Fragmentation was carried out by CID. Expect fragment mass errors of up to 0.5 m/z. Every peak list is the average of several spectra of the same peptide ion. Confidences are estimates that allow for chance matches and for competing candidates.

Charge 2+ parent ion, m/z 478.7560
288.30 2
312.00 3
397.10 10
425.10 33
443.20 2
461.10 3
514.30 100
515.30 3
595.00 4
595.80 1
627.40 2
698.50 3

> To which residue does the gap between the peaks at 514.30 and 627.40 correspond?
Subtraction gives 113.10, which matches the residue mass of leucine or isoleucine (L/I) (113.08).

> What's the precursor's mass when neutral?
Using (m/z − 1.00728) × 2, the mass is 955.497 Da.

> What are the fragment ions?
288.30	y2
514.30	y4
627.40	y5
698.50	y6
443.20	b4
312.00	b3-H2O
515.30	y4 isotope

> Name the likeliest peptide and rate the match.
EEALPEIR
Certainty: confident, 99%

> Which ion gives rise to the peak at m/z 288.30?
m/z 288.30, ion y2, the last 2 residues (IR), charge 1+.

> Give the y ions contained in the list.
y2, y4, y5 and y6.

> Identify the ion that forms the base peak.
That's y4 at m/z 514.30, in other words the last 4 residues (PEIR), charge 1+.

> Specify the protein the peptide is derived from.
V-type proton ATPase subunit E (vma4, O13687), residues 206 to 213.